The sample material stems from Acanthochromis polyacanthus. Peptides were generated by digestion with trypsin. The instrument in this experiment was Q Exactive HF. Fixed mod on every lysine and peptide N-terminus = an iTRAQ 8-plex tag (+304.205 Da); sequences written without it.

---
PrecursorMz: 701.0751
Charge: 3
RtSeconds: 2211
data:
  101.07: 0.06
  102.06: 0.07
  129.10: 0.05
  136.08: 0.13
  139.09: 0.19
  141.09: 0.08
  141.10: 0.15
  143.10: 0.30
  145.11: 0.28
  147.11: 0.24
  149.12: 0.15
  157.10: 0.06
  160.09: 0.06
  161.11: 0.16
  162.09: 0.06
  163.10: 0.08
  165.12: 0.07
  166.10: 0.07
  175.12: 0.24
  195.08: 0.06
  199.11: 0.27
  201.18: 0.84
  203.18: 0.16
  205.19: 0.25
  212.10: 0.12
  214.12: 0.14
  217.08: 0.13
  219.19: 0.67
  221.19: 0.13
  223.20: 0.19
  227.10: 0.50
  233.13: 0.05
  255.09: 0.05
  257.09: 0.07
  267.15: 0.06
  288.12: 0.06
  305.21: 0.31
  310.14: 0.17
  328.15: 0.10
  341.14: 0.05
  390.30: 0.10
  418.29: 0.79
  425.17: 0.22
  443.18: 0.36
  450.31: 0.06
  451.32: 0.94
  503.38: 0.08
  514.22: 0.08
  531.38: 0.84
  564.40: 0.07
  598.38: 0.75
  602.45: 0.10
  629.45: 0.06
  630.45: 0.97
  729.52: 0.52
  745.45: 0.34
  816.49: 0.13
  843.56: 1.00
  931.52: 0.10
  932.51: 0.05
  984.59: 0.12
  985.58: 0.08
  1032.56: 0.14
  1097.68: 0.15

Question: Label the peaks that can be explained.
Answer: 451.32 = y1 | 598.38 = y2 | 745.45 = y3 | 816.49 = y4 | 931.52 = y5 | 1032.56 = y6 | 418.29 = b1 | 531.38 = b2 | 630.45 = b3 | 729.52 = b4 | 843.56 = b5 | 390.30 = a1 | 503.38 = a2 | 602.45 = a3 | 199.11 = int. PE-CO | 212.10 = int. NP | 214.12 = int. VN | 217.08 = int. TD | 227.10 = int. PE | 288.12 = int. TDA | 310.14 = int. PET-H2O | 328.15 = int. PET | 341.14 = int. NPE | 443.18 = int. PETD | 514.22 = int. PETDA | 102.06 = imm. E | 305.21 = intact tag

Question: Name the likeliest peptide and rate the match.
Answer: LLVVNPETDAFFK - 99%

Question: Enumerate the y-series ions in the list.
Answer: y1, y2, y3, y4, y5 and y6.

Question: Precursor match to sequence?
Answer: That is an error of -2.2 ppm, since the calculated m/z is 701.0766.

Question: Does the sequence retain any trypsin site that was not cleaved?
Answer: Zero.

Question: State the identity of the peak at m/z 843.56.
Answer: The peak at m/z 843.56 belongs to b5, i.e. the first 5 residues (LLVVN), charge 1+.